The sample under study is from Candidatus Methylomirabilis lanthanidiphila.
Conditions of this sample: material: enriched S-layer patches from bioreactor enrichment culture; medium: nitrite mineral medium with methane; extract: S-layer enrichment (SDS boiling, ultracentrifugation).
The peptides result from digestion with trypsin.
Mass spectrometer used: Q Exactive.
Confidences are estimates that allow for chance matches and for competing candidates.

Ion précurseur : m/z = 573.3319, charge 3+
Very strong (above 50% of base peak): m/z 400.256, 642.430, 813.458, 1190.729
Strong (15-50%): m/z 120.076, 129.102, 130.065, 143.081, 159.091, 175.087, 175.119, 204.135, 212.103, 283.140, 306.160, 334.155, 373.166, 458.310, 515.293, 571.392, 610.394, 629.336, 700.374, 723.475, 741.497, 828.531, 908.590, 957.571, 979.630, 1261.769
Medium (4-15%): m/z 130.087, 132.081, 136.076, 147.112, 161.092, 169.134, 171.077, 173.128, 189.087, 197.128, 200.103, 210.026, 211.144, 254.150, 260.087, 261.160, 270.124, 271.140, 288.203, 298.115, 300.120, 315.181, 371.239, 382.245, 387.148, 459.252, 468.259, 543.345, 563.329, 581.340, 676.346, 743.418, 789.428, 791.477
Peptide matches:
  AAQWAPNAGKLPLPVGK, 0.99
Calculated monoisotopic mass: 1716.9675 Da
Mass error: +3.7 ppm
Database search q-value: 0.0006
Protein's organism: Candidatus Methylomirabilis
Identified fragments:
m/z 129.102: y1-H2O
m/z 130.087: y1-NH3
m/z 143.081: b2
m/z 147.112: y1
m/z 159.091: immonium W
m/z 204.135: y2
m/z 254.150: internal PVG
m/z 271.140: b3
m/z 283.140: internal APN
m/z 382.245: y4-H2O
m/z 400.256: y4
m/z 468.259: internal PNAGK
m/z 581.340: internal PNAGKL
m/z 610.394: y6
m/z 723.475: y7
m/z 908.590: y9
m/z 979.630: y10
m/z 1190.729: y12
m/z 1261.769: y13